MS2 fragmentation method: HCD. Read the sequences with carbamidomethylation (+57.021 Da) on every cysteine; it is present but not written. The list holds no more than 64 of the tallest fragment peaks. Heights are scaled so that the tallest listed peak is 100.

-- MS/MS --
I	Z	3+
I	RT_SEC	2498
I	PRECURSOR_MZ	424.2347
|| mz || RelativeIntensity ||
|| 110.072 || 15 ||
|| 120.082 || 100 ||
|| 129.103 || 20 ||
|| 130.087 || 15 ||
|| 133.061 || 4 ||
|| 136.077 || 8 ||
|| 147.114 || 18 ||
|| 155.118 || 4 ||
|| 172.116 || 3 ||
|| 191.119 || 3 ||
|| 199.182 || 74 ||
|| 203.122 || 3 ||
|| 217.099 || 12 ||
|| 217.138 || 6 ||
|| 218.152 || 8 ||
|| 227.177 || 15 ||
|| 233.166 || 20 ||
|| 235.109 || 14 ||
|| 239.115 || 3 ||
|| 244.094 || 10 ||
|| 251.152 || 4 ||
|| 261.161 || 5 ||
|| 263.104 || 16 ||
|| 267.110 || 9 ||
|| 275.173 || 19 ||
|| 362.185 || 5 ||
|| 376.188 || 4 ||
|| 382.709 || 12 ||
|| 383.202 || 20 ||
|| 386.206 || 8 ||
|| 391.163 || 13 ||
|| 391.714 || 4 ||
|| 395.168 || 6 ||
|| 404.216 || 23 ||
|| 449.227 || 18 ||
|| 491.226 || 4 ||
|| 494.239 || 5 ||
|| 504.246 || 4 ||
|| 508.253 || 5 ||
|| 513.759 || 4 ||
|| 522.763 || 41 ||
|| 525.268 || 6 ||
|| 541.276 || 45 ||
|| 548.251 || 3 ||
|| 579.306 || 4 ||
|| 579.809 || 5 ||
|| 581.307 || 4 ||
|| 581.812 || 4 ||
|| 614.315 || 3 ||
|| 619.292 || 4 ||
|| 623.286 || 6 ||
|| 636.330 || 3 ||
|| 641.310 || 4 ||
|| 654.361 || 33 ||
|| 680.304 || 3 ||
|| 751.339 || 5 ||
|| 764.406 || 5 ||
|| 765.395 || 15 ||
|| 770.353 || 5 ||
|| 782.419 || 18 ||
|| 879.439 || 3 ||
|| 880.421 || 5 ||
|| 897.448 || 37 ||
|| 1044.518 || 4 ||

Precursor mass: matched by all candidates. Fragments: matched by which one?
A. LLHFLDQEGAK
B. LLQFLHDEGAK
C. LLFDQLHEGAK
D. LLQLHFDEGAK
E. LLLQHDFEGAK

Option C.

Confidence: confident, 99%
Matched peaks: 120.082 -> imm F | 199.182 -> a2 | 541.276 -> y5 | 522.763 -> y9++ | 897.448 -> y8 | 654.361 -> y6 | 404.216 -> y4 | 129.103 -> y1-H2O | 383.202 -> y7-NH3++ | 233.166 -> int(LF-CO) | 275.173 -> y3 | 782.419 -> y7 | 449.227 -> y8++ | 147.114 -> y1 | 263.104 -> int(FD) | 227.177 -> b2 | 110.072 -> imm H | 130.087 -> y1-NH3 | 765.395 -> y7-NH3 | 235.109 -> int(FD-CO) | 391.163 -> int(FDQ) | 382.709 -> y7-H2O++ | 244.094 -> int(DQ) | 267.110 -> int(HE) | 386.206 -> y4-H2O | 218.152 -> y2 | 395.168 -> int(HEGA) | 494.239 -> int(DQLH) | 508.253 -> int(QLHE) | 579.809 -> y10++ 13C | 880.421 -> y8-NH3 | 764.406 -> y7-H2O | 261.161 -> int(LF) | 251.152 -> int(LH) | 579.306 -> y10++ | 1044.518 -> y9 | 391.714 -> y7++ | 504.246 -> int(LFDQ) | 376.188 -> int(LFD) | 513.759 -> y9-H2O++ | 879.439 -> y8-H2O | 239.115 -> int(HE-CO)